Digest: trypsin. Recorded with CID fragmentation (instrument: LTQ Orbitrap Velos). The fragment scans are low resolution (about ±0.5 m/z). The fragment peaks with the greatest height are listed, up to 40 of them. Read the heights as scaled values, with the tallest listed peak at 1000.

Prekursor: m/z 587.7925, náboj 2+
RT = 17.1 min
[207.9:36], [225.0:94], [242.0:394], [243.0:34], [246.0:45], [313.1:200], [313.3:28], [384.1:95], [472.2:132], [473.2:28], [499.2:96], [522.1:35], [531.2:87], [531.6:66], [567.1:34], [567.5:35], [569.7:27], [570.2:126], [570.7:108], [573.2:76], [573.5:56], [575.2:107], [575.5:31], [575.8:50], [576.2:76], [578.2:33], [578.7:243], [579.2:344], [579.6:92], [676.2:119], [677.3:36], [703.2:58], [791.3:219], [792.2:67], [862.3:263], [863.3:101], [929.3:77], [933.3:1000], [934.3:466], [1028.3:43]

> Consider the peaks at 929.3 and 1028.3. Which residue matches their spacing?
Spacing 99.0 -> valine (V), residue mass 99.1.

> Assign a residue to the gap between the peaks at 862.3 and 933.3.
The residue matching the gap of 71.0 is alanine (A), residue mass 71.0.

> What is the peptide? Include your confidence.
{"LQAADTCPEVK": "firm"}

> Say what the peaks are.
b2-NH3 at 225.0, b2 at 242.0, y2 at 246.0, b3 at 313.1, b4 at 384.1, y4 at 472.2, y4+i at 473.2, b5 at 499.2, y10-H2O²⁺ at 522.1, y10²⁺ at 531.2, y5 at 575.2, precursor-H2O²⁺ at 579.2, y6 at 676.2, y6+i at 677.3, b7 at 703.2, y7 at 791.3, y7+i at 792.2, y8 at 862.3, y8+i at 863.3, b9 at 929.3, y9 at 933.3, y9+i at 934.3, b10 at 1028.3